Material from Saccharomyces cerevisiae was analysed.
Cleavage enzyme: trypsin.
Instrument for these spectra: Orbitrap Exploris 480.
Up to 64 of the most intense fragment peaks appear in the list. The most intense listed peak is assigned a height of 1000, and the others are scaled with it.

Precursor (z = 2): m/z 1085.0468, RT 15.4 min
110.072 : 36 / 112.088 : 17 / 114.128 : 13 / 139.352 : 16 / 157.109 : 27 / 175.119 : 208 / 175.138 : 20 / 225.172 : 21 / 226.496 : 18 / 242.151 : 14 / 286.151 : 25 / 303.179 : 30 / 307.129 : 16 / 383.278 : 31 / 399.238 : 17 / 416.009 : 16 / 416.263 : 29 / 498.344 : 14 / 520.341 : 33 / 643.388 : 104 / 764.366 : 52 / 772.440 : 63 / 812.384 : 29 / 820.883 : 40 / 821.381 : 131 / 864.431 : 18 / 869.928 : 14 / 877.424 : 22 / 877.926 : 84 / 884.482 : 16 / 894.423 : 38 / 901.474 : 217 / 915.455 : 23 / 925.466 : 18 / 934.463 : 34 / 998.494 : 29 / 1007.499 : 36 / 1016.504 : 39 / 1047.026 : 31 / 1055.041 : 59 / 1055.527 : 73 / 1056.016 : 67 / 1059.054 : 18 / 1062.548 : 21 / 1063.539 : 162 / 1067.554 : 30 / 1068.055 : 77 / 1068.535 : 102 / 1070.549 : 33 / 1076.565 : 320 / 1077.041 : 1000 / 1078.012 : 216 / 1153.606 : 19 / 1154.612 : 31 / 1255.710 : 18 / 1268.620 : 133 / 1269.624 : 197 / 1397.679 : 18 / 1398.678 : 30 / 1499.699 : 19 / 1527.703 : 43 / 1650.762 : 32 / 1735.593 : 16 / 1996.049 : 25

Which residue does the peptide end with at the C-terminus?
Arginine, i.e. R.

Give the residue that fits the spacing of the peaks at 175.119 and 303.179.
The distance between the peaks is 128.060, which fits the residue mass of glutamine (Q), 128.059.

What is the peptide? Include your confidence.
1. RLIHGTSTSAEDEENIIQR 0.99

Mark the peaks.
immonium H = 110.072; immonium R-NH3 = 112.088; y1-H2O = 157.109; y1 = 175.119; y2-NH3 = 286.151; y2 = 303.179; b3 = 383.278; y3-NH3 = 399.238; y3 = 416.263; b4 = 520.341; y5 = 643.388; y6 = 772.440; b15(2+) = 820.883; b16(2+) = 877.424; y7 = 901.474; b17-NH3(2+) = 925.466; y8-H2O = 998.494; y8 = 1016.504; b11 = 1153.606; b12 = 1268.620; b12 M+1 = 1269.624; b13 = 1397.679

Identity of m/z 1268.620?
The annotation at m/z 1268.620 is b12, which stands for the first 12 residues (RLIHGTSTSAED), charge 1+.

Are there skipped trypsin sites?
Missed after R1; count 1.

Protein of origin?
Cell division control protein 53 (CDC53, Q12018), residues 488 to 506.